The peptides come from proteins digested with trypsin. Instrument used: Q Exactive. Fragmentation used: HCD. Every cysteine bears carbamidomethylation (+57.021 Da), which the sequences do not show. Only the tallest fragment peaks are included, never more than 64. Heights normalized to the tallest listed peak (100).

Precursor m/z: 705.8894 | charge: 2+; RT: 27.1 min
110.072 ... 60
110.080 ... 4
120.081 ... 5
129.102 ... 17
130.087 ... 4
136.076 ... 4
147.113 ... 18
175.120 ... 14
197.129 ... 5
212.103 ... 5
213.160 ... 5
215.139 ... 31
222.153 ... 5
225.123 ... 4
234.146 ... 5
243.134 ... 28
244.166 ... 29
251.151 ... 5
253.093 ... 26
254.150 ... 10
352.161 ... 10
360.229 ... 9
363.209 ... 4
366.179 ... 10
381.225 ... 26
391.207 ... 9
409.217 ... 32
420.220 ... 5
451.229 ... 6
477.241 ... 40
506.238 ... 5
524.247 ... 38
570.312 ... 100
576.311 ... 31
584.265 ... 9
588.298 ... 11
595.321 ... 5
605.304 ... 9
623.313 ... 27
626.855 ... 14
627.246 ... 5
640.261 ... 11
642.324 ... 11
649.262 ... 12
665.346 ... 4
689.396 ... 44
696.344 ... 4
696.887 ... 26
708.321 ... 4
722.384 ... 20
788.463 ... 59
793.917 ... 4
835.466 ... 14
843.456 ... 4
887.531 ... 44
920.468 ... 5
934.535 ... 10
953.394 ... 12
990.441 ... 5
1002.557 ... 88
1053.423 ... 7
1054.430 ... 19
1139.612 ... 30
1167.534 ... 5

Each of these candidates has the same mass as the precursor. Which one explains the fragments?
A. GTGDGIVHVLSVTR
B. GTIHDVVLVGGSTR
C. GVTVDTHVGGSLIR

Option B. How many b and y ions does each candidate match? 2 for A, 17 for B and 1 for C.

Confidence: 99%
Interpreted peaks:
110.072: Imm-H
175.120: y1
197.129: int. TI-H2O
213.160: int. VL
215.139: int. TI
244.166: a3
251.151: int. IH
253.093: int. HD
254.150: b3-H2O
352.161: int. HDV
366.179: int. IHD
381.225: a4
391.207: b4-H2O
409.217: b4
420.220: y4
451.229: int. HDVV
477.241: y5
506.238: b5-H2O
524.247: b5
570.312: y11++
576.311: y6
595.321: a6
605.304: b6-H2O
623.313: b6
626.855: y12++
689.396: y7
696.887: precursor-H2O++
722.384: b7
788.463: y8
835.466: b8
887.531: y9
934.535: b9
1002.557: y10
1139.612: y11